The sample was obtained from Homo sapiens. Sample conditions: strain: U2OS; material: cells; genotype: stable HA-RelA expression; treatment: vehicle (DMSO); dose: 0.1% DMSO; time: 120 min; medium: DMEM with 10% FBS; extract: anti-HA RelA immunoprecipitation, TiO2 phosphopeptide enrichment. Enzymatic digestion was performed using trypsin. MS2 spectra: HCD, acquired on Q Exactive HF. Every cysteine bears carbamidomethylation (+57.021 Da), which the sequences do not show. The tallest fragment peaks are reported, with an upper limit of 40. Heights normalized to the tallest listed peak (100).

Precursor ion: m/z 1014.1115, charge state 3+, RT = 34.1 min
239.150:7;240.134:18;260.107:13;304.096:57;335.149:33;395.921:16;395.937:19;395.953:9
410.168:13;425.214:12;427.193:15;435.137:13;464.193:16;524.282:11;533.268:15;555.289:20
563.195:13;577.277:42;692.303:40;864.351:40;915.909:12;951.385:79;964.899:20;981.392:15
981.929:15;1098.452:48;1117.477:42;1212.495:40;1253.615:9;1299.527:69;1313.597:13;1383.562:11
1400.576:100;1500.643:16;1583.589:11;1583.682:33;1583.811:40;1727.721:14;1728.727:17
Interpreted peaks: {"335.149": "y2 +CR", "464.193": "y3 +E", "577.277": "y4 +L", "692.303": "y5 +D", "864.351": "y7 +GD", "951.385": "y8 +S", "1098.452": "y9 +F", "1212.495": "y10 +N", "1299.527": "y11 +S", "1400.576": "y12 +T", "1727.721": "y16", "304.096": "b3 +DGM", "435.137": "b4 +M", "563.195": "b5 +Q", "1117.477": "b11", "1313.597": "b13 +PV", "260.107": "MQ internal", "425.214": "PVGGN internal", "427.193": "PGSNA internal", "524.282": "PVGGNV internal", "1728.727": "y16 M+1"}
Best candidate: DGMMQKPGSNAPVGGNVTSNFSGDDLECR (confidence 99%)
Modified residues: only the fixed ones; Elemental formula: C122H194N38O47S3; Monoisotopic mass: 3039.3121 Da; Precursor error: +0.2 ppm; Explained intensity: 71%; From protein: Cancer/testis antigen family 45 member A10 (CT45A10, P0DMU9); Observed mass: 3039.313 Da; Order taken from the database: D1-M3, K6-A11, P12-V13, G14-V17, G23-D24, C28-R29